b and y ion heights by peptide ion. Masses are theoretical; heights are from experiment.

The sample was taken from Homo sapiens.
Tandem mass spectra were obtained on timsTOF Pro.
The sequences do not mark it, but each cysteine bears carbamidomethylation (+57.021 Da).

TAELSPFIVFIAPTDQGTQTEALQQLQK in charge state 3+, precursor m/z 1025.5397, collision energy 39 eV
- 516.3140|100 "y4"
- 599.3035|68 "b6"
- 757.4567|48 "y6"
- 859.4560|78 "b8"
- 893.4525|63 "y16^2"
- 1105.5928|52 "b10"
- 1218.6769|39 "b11"
- 1287.6903|82 "y11"
- 1289.7140|19 "b12"

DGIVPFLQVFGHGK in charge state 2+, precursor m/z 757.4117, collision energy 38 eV
- 286.1397|75 "b3"
- 398.2146|66 "y4"
- 545.2831|55 "y5"
- 644.3515|100 "y6"
- 772.4100|57 "y7"
- 885.4941|39 "y8"
- 1129.6152|46 "y10"
- 1228.6837|58 "y11"

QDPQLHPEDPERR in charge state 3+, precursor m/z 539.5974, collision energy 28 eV
- 279.1613|70 "y4^2"
- 341.1456|33 "b3"
- 449.7225|80 "y7^2"
- 518.2520|48 "y8^2"
- 557.3154|46 "y4"
- 574.7940|70 "y9^2"
- 638.8233|62 "y10^2"
- 672.3423|13 "y5"
- 687.3497|100 "y11^2"
- 719.3471|22 "b6"
- 744.8632|64 "y12^2"
- 801.3849|36 "y6"
- 816.3999|37 "b7"
- 898.4377|75 "y7"
- 1035.4966|30 "y8"

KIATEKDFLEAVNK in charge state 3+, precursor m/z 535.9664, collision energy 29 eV
- 261.1557|67 "y2"
- 360.2242|63 "y3"
- 393.7214|85 "b7^2"
- 414.2711|90 "b4"
- 431.2613|58 "y4"
- 467.2556|100 "b8^2"
- 468.2453|47 "y8^2"
- 523.7977|74 "b9^2"
- 532.2928|71 "y9^2"
- 543.3137|86 "b5"
- 560.3038|78 "y5"
- 588.3190|48 "b10^2"
- 596.8140|87 "y10^2"
- 647.3379|45 "y11^2"
- 671.4086|47 "b6"
- 673.3718|69 "b12^2"
- 673.3879|33 "y6"
- 682.8564|69 "y12^2"
- 739.3985|80 "y13^2"
- 786.4356|57 "b7"
- 820.4564|45 "y7"
- 933.5040|38 "b8"
- 935.4833|62 "y8"
- 1063.5782|44 "y9"
- 1192.6208|41 "y10"
- 1293.6685|35 "y11"
- 1345.7362|36 "b12"

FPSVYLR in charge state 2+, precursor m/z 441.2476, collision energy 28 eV
- 288.2030|10 "y2"
- 332.1605|22 "b3"
- 451.2664|11 "y3"
- 550.3348|8 "y4"
- 637.3668|100 "y5"
- 734.4196|9 "y6"

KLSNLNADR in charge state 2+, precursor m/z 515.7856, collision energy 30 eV
- 475.2259|29 "y4"
- 588.3100|26 "y5"
- 670.3882|19 "b6"
- 702.3529|34 "y6"
- 741.4254|19 "b7"
- 789.3849|100 "y7"
- 856.4523|35 "b8"
- 902.4690|46 "y8"

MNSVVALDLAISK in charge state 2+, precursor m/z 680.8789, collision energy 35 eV
- 234.1448|31 "y2"
- 246.0907|48 "b2"
- 333.1227|51 "b3"
- 347.2289|20 "y3"
- 418.2660|20 "y4"
- 432.1911|23 "b4"
- 531.2595|21 "b5"
- 531.3501|34 "y5"
- 602.2966|41 "b6"
- 646.3770|37 "y6"
- 715.3807|23 "b7"
- 759.4611|48 "y7"
- 830.4077|15 "b8"
- 830.4982|100 "y8"
- 929.5666|85 "y9"
- 943.4917|7 "b9"
- 1028.6350|17 "y10"
- 1115.6670|54 "y11"
- 1229.7100|18 "y12"

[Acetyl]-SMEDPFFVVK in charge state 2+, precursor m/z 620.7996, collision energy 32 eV
- 345.2496|94 "y3"
- 390.1329|98 "b3"
- 492.3181|57 "y4"
- 639.3865|67 "y5"
- 736.4392|63 "y6"
- 851.4662|100 "y7"
- 980.5088|83 "y8"
- 995.4179|84 "b8"

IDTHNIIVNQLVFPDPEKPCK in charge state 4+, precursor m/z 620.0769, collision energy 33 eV
- 291.1375|57 "b5^2"
- 307.1435|65 "y2"
- 331.1705|34 "y5^2"
- 347.6796|44 "b6^2"
- 379.6969|88 "y6^2"
- 404.1962|49 "y3"
- 467.2249|63 "b4"
- 485.7368|71 "y8^2"
- 510.7773|42 "b9^2"
- 532.2912|39 "y4"
- 559.2710|46 "y9^2"
- 581.2678|79 "b5"
- 661.3338|8 "y5"
- 665.3472|18 "y11^2"
- 694.3519|100 "b6"
- 758.3865|91 "y6"
- 807.4359|62 "b7"
- 873.4135|30 "y7"
- 906.5043|18 "b8"
- 970.4662|61 "y8"
- 973.5045|27 "b17^2"
- 1020.5472|27 "b9"
- 1037.5520|24 "b18^2"
- 1117.5347|14 "y9"
- 1148.6058|30 "b10"
- 1216.6030|34 "y10"

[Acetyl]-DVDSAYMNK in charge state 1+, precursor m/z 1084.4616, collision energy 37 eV
- 372.1401|43 "b3"
- 392.1962|100 "y3"
- 530.2093|64 "b5"
- 555.2595|72 "y4"
- 626.2966|34 "y5"
- 693.2726|59 "b6"
- 824.3131|47 "b7"

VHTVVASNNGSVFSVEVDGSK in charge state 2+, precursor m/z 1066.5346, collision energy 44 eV
- 291.1663|31 "y3"
- 406.1932|42 "y4"
- 437.2507|35 "b4"
- 505.2617|11 "y5"
- 536.3191|38 "b5"
- 607.3562|32 "b6"
- 733.3727|38 "y7"
- 808.4312|42 "b8"
- 820.4047|22 "y8"
- 967.4731|20 "y9"
- 1066.5276|100 "b11"
- 1066.5415|53 "y10"
- 1438.6809|16 "y14"
- 1695.8184|28 "y17"

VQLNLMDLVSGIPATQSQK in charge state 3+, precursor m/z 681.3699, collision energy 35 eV
- 362.2034|55 "y3"
- 455.2613|75 "b4"
- 568.3453|31 "b5"
- 591.3097|50 "y5"
- 662.3468|10 "y6"
- 759.3995|100 "y7"
- 814.4128|29 "b7"
- 929.5051|59 "y9"
- 1016.5371|54 "y10"
- 1026.5652|43 "b9"

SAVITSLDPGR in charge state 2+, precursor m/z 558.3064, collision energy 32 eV
- 232.1404|64 "y2"
- 329.1932|76 "y3"
- 444.2201|66 "y4"
- 472.2766|100 "b5"
- 557.3042|46 "y5"
- 644.3362|63 "y6"
- 745.3839|53 "y7"
- 858.4680|38 "y8"
- 957.5364|61 "y9"

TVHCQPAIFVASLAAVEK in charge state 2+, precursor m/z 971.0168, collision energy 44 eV
- 498.2129|100 "b4"
- 626.2715|90 "b5"
- 788.4512|59 "y8"
- 794.3614|64 "b7"
- 907.4454|59 "b8"
- 1034.5880|72 "y10"
- 1153.5823|56 "b10"